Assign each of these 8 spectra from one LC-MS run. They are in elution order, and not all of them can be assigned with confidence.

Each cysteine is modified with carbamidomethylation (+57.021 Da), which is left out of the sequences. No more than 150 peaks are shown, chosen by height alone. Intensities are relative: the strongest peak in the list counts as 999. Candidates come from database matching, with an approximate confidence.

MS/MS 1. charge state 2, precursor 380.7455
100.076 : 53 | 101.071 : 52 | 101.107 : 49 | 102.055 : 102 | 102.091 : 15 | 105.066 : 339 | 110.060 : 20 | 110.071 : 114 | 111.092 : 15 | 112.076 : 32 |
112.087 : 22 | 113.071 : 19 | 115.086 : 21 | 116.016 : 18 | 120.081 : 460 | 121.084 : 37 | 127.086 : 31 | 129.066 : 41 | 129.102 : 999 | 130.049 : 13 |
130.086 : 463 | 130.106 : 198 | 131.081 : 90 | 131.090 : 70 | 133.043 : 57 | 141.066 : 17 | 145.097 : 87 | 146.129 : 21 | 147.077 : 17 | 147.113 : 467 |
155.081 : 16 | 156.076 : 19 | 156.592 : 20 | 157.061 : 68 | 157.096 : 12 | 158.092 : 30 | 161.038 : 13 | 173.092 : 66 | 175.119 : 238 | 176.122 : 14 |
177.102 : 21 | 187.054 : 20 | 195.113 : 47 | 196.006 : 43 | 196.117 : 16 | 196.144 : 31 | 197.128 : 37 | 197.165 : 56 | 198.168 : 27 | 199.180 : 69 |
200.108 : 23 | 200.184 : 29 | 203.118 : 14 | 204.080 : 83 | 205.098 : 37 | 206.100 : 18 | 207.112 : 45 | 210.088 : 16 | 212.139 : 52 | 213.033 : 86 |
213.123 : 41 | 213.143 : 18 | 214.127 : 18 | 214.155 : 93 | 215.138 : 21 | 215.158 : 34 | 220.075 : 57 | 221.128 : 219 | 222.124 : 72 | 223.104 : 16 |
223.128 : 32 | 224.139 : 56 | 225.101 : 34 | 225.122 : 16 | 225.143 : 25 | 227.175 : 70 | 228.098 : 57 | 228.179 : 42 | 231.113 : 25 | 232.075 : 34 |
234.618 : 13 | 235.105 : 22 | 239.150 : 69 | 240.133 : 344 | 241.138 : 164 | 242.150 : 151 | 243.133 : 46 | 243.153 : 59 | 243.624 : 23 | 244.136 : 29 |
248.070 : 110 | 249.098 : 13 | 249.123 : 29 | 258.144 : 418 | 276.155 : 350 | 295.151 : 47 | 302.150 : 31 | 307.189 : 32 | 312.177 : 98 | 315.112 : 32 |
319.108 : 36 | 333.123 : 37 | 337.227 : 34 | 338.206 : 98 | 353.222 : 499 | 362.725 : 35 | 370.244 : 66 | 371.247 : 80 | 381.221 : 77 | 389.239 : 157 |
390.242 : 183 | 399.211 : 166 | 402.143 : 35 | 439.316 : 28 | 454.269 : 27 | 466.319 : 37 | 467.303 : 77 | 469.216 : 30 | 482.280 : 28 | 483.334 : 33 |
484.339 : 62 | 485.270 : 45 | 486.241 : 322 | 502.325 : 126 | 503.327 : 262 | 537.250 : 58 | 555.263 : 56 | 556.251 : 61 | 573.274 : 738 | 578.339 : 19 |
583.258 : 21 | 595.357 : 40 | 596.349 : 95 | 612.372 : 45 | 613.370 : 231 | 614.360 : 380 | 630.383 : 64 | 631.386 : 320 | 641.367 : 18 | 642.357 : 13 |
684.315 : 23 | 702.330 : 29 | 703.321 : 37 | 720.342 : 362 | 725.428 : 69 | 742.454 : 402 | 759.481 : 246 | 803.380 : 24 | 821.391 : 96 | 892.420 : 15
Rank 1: no confident match
A peptide near this m/z would explain some peaks: SCATFSSSHR (3+, m/z 380.50): y1 (175.119), b2 (248.070), y2 (312.177), b3 (319.108), y3 (399.211), y4 (486.241), y5 (573.274), y6 (720.342), y7 (821.391)

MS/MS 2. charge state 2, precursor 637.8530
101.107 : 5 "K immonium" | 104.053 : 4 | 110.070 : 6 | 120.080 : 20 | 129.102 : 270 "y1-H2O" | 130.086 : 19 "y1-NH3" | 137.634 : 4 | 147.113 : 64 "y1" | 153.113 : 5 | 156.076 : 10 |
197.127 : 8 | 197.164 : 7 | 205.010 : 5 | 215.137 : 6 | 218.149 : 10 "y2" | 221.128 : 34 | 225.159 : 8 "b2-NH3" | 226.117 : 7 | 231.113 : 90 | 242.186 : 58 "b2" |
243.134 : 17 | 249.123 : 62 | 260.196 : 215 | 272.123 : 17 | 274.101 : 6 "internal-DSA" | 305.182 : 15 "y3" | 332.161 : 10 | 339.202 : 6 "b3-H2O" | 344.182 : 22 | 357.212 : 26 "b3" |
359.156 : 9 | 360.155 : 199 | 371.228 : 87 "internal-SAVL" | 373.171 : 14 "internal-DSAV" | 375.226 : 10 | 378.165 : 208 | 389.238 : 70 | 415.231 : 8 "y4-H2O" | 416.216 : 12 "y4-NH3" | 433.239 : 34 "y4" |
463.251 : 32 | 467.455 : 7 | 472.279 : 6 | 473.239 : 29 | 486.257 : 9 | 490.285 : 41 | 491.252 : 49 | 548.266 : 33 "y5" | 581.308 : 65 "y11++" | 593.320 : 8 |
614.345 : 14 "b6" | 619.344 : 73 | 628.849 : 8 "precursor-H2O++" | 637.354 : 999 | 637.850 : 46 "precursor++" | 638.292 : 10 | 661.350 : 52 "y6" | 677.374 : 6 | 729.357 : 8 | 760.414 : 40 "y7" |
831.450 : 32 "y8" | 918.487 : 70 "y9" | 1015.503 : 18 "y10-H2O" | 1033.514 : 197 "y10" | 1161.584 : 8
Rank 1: LKDSAVLDQSAK - 99%
Molecular formula: C54H95N15O20 | Calculated mass: 1273.6878 Da

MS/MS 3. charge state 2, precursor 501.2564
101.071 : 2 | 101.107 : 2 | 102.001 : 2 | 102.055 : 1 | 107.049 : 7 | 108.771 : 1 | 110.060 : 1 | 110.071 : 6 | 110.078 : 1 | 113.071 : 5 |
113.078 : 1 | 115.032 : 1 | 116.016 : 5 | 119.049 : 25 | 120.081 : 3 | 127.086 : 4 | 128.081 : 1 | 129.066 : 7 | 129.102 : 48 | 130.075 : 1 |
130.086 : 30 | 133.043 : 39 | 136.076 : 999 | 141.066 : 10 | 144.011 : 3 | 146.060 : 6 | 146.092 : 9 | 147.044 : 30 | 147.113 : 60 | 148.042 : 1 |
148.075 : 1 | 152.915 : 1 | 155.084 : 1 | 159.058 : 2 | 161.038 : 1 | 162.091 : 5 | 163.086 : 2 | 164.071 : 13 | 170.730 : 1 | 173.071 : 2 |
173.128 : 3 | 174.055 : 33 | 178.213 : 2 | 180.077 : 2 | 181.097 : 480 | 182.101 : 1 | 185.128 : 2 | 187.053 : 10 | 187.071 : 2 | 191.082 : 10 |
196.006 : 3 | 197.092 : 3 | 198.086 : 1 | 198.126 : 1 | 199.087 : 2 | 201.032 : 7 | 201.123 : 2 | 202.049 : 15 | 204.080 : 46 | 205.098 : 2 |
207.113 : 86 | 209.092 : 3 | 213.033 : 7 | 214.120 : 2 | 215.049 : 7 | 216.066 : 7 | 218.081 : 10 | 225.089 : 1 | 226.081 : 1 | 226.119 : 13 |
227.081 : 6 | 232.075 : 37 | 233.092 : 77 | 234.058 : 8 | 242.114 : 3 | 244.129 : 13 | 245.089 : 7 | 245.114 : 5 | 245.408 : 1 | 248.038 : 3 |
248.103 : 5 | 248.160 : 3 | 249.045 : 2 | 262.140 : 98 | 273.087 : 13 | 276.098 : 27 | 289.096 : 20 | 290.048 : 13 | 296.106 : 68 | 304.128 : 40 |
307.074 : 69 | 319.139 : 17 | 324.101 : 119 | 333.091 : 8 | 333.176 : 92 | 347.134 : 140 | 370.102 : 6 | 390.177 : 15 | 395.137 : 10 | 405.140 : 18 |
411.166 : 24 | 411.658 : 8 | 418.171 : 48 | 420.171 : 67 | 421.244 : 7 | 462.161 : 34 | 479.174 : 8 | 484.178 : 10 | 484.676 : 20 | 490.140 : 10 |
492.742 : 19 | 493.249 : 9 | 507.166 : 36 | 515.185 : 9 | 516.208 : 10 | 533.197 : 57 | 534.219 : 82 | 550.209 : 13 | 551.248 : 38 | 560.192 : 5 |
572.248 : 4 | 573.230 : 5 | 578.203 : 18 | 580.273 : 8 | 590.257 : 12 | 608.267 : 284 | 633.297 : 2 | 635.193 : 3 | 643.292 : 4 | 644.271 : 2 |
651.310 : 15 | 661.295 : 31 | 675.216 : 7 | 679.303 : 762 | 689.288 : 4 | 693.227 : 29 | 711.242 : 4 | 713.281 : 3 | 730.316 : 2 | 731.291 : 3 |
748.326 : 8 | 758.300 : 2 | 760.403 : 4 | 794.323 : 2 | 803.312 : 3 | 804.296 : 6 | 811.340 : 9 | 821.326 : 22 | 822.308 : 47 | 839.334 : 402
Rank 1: unidentified

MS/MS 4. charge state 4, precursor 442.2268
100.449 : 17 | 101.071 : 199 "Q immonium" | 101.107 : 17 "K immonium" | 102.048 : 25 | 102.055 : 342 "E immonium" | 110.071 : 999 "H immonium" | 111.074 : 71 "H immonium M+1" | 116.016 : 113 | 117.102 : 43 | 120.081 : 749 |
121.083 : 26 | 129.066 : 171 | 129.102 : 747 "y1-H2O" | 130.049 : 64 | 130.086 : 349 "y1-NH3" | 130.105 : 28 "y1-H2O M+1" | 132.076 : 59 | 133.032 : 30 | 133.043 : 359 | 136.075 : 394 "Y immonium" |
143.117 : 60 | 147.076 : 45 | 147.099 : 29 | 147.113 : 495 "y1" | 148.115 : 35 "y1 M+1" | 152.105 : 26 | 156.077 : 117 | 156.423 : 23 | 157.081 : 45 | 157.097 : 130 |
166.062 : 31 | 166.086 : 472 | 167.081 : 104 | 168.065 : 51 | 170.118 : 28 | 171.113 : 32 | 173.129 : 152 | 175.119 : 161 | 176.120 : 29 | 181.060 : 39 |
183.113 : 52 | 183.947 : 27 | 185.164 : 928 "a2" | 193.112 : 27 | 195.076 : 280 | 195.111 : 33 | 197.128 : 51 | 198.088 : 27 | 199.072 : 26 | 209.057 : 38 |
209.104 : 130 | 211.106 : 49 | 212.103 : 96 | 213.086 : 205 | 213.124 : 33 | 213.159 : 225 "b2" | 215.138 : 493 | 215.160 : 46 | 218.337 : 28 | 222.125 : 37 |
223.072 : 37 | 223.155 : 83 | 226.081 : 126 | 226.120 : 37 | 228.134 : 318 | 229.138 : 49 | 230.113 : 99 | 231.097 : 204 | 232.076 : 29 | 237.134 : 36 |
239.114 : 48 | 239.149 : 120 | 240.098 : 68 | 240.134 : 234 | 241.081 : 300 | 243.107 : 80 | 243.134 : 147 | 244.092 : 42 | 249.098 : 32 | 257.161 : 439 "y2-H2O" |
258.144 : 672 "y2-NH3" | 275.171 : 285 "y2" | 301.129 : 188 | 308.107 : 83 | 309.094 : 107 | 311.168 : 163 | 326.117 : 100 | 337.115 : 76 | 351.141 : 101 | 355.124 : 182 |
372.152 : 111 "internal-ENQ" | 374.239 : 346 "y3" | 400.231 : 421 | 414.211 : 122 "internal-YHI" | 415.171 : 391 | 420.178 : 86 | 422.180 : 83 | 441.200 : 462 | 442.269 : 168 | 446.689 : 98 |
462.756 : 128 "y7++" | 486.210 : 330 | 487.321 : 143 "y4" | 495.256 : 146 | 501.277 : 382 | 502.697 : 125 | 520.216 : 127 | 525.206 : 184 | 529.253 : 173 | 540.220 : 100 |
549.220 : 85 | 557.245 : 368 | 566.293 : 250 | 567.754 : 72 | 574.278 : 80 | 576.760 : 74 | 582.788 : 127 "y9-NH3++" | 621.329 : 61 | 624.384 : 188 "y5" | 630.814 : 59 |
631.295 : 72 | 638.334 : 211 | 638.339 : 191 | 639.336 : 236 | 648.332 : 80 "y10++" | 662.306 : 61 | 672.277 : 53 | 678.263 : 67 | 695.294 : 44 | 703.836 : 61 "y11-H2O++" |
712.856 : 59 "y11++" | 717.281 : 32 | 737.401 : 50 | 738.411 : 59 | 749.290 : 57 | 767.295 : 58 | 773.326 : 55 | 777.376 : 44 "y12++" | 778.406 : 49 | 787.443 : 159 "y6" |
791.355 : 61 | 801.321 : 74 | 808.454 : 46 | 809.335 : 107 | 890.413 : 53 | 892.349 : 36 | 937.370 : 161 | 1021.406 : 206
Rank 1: VLEENQEHYHIVQK - 99%
Molecular formula: C78H120N22O25 | Calculated mass: 1764.8795 Da

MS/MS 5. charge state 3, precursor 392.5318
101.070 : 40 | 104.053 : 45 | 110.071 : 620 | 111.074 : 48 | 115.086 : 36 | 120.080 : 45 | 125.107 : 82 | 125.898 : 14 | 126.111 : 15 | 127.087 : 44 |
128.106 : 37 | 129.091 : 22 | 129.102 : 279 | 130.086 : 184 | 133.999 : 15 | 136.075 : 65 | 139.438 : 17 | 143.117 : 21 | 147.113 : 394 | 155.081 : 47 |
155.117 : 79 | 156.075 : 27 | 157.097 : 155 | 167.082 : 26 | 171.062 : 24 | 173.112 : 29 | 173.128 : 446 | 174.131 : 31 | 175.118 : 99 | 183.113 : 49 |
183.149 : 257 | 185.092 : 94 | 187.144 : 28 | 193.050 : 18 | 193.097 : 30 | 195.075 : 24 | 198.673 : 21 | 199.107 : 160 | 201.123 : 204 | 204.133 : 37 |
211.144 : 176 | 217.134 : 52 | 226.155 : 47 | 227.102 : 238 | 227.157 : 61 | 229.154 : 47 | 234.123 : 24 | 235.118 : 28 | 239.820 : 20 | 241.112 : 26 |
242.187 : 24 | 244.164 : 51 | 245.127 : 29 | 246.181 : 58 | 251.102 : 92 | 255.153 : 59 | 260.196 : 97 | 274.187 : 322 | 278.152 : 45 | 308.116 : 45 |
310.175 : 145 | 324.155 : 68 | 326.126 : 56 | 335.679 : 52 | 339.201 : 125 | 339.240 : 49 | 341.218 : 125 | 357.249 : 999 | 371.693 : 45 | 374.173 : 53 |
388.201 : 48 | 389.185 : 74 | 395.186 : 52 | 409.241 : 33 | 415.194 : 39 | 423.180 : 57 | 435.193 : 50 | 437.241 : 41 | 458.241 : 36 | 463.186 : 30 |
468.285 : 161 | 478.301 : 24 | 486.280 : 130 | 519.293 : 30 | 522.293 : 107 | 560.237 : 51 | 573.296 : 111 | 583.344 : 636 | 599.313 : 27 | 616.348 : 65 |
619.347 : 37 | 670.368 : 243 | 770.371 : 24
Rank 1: no peptide assigned

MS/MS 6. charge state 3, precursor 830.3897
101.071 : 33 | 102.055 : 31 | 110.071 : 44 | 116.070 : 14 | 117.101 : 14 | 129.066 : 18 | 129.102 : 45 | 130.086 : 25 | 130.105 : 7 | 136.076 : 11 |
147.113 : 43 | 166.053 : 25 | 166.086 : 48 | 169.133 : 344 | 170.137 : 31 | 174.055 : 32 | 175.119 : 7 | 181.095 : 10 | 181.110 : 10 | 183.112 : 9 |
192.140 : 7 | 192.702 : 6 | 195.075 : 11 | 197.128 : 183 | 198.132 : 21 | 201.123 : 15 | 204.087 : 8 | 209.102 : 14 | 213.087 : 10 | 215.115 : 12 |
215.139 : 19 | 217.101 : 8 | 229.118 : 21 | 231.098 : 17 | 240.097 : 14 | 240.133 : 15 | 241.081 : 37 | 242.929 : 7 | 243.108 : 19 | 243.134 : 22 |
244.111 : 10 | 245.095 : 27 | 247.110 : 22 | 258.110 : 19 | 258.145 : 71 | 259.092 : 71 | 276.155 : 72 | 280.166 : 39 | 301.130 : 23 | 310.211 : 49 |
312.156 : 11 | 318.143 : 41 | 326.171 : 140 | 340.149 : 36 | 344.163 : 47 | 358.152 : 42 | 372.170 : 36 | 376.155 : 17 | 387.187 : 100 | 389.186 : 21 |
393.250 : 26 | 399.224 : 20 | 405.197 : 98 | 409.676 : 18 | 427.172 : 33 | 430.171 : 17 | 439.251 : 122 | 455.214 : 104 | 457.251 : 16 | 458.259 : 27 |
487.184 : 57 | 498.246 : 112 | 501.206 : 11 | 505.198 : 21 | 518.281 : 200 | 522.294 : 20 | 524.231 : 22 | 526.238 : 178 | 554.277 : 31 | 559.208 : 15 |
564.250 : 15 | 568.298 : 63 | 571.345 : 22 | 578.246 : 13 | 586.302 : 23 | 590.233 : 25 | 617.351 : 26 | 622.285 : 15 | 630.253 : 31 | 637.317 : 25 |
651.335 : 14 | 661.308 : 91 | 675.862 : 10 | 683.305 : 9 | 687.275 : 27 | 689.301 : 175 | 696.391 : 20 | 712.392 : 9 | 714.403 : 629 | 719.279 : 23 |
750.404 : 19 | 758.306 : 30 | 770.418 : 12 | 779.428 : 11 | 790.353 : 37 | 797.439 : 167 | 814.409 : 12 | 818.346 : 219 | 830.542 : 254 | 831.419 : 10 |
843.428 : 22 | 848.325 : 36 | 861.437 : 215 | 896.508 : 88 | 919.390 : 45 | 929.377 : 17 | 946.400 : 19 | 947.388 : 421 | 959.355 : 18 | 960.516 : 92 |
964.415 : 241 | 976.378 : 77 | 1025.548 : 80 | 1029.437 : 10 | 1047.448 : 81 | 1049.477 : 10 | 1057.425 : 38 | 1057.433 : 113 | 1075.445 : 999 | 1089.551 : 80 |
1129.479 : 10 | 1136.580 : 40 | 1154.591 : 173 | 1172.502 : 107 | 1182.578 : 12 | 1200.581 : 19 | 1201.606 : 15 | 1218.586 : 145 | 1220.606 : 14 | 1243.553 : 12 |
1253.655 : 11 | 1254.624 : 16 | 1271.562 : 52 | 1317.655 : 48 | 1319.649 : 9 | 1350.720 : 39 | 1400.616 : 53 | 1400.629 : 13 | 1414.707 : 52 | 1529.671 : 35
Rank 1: unknown

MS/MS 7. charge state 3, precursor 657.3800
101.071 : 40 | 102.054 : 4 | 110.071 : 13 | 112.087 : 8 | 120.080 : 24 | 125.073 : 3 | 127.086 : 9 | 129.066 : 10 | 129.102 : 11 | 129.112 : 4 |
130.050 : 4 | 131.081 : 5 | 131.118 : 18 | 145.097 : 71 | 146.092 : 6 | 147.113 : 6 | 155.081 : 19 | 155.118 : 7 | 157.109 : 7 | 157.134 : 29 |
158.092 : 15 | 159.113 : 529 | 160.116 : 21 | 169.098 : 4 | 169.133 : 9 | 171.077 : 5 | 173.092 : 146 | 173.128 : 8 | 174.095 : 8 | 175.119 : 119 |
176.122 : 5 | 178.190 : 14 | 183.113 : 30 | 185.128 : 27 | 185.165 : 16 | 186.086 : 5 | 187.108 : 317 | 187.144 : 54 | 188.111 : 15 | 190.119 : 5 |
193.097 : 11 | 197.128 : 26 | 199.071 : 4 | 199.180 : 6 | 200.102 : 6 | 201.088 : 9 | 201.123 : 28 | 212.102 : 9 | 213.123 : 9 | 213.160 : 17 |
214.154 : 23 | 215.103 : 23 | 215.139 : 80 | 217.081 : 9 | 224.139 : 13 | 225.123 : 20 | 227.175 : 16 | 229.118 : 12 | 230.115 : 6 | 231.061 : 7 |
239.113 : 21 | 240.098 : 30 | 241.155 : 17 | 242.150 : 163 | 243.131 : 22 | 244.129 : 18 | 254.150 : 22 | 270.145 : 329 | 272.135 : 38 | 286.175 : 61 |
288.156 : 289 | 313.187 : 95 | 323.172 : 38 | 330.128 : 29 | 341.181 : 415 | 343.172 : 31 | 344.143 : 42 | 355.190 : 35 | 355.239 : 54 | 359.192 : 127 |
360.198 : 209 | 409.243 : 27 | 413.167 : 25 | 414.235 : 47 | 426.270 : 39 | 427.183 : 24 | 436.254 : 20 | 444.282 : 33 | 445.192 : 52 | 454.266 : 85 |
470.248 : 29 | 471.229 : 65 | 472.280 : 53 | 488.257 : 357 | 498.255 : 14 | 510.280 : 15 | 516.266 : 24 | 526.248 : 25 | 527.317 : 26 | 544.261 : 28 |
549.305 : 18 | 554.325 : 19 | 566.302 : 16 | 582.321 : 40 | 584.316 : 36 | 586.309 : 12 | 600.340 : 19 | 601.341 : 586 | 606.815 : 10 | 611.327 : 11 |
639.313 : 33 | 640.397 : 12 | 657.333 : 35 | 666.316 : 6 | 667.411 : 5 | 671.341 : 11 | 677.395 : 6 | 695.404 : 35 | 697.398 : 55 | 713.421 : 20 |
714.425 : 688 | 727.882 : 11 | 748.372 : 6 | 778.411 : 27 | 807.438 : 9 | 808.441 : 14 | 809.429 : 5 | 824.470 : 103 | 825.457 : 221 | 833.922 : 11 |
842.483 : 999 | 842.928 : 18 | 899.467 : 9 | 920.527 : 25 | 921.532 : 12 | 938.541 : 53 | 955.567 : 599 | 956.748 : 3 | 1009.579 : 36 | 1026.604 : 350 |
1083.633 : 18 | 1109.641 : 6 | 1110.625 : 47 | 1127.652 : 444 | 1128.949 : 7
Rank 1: unknown

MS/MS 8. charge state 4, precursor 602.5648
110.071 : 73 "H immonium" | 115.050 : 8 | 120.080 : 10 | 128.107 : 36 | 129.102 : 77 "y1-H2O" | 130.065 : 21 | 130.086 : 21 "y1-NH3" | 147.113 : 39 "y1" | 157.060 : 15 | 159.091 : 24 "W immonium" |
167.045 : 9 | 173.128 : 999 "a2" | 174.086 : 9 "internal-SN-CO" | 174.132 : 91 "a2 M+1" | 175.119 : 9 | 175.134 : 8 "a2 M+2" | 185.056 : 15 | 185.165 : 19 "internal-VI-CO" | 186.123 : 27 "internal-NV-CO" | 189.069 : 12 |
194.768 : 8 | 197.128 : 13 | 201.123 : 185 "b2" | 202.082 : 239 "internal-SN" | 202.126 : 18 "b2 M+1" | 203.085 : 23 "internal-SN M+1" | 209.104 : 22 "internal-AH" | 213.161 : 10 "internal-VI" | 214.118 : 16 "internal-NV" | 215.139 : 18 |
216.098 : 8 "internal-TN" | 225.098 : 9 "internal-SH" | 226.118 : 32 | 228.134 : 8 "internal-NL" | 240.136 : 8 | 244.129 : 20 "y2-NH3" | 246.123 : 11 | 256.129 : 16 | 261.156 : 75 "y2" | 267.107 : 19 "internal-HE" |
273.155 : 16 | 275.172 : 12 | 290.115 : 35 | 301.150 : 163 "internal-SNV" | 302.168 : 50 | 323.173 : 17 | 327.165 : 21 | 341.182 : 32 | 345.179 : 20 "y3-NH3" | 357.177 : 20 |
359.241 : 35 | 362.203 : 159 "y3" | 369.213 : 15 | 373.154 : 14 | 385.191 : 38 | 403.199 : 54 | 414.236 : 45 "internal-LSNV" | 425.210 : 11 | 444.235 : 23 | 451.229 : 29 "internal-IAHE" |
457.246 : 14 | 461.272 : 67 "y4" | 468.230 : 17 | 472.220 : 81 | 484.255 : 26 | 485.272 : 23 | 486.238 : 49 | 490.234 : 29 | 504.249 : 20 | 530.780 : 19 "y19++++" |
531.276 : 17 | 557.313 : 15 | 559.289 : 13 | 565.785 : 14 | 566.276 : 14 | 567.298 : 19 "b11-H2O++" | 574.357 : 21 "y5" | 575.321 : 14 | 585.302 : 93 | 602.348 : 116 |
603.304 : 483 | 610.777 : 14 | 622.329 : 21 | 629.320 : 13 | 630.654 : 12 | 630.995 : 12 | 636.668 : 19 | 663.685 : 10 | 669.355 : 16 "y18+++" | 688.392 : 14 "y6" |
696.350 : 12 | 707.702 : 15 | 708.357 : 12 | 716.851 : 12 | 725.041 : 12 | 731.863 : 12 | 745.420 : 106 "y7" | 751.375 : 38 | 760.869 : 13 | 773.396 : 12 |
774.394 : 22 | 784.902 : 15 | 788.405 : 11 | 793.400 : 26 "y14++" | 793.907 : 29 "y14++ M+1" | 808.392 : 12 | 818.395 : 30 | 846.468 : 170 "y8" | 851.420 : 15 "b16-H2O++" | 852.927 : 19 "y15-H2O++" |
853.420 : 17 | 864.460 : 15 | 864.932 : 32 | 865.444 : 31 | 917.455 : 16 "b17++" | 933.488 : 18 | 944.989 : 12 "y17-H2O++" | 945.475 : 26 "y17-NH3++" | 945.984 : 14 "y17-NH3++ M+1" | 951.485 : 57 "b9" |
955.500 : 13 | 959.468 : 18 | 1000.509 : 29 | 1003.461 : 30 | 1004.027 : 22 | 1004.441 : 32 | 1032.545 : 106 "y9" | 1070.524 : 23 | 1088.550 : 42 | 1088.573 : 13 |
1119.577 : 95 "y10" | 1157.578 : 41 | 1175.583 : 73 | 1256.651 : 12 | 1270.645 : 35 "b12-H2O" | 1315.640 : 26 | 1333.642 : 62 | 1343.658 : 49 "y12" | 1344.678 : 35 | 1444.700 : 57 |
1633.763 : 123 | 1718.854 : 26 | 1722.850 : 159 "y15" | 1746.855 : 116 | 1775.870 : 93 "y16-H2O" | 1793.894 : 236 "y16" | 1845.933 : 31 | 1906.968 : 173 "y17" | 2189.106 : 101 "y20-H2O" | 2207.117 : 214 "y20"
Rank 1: SLSNVIAHEISHSWTGNLVTNK - 99%
Molecular formula: C105H167N31O34 | Calculated mass: 2406.2292 Da

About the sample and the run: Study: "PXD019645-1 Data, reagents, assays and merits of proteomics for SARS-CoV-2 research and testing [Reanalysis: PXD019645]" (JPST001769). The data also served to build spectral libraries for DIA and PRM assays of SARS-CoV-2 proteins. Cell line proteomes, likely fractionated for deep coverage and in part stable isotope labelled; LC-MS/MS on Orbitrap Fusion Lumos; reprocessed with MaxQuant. For digestion, trypsin was used. The instrument was Orbitrap Fusion Lumos.